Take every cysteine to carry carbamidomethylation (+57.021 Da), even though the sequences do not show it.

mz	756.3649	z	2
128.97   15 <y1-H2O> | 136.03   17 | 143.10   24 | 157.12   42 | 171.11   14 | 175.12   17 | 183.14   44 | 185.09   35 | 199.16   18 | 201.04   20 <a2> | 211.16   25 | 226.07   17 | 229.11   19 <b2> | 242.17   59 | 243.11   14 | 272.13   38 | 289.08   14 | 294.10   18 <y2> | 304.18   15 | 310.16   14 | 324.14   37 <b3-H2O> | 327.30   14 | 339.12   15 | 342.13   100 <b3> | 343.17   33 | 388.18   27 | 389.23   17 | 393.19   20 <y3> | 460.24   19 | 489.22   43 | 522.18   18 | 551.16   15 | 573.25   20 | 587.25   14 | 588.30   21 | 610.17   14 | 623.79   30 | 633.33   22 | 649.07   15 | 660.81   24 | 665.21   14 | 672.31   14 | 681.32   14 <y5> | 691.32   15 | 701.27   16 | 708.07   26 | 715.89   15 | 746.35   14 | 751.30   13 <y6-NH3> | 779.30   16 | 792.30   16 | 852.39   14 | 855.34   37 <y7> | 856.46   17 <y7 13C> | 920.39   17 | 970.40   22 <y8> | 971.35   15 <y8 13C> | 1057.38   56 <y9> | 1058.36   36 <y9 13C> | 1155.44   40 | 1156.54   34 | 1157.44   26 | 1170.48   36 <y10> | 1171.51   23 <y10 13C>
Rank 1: MPLLSDSSCQVFK (near certain, 99%)
Elemental formula: C65H106N16O21S2; Calculated mass: 1510.7160 Da; Precursor mass error: -0.5 ppm; Explained intensity: 32%; Source protein: Redoxin (Tery_0234, Q119V2); Residues: 119-131; Protein's organism: Trichodesmium erythraeum; Neutral mass: 1510.715 Da; Stretches of unproven order: M1-P2, C9-Q10, F12-K13

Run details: The biological source of the sample is Trichodesmium erythraeum IMS101. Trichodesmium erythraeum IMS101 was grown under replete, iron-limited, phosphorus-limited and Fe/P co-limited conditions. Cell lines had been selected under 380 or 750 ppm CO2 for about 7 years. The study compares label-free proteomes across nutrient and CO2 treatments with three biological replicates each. Sample details: strain: IMS101. Digestion: trypsin. Which instrument? Orbitrap Fusion. MS2 resolution: low (0.5 m/z tolerance).